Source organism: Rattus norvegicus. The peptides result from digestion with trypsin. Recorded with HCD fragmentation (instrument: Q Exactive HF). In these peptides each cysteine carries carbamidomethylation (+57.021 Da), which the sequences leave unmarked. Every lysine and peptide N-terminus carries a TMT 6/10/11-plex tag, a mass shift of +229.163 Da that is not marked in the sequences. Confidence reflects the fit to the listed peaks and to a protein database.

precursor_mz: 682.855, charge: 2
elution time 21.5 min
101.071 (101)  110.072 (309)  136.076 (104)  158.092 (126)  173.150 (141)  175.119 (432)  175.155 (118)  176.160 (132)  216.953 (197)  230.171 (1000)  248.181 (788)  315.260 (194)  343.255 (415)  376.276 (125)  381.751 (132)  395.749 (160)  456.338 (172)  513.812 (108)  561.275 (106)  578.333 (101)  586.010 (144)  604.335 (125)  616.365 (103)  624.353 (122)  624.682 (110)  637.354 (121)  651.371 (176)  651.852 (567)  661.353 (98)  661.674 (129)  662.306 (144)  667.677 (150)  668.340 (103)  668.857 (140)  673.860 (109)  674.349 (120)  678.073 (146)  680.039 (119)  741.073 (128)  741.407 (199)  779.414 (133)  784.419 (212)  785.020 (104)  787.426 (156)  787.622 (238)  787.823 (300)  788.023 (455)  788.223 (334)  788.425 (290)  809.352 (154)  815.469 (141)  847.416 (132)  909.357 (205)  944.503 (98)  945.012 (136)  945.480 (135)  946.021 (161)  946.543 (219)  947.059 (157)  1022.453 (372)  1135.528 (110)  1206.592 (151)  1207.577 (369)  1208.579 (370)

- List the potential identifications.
  IICAQQCSR
Estimated probability: 0.99
Also possible: none found

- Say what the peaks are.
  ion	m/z
immonium Q	101.071
y1-NH3	158.092
y1	175.119
cleaved tag	230.171
a1	315.260
b1	343.255
b2	456.338
b3	616.365
b5	815.469
y8	1022.453

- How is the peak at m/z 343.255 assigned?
  The signal at m/z 343.255 is annotated b1: the first residue (I), charge 1+.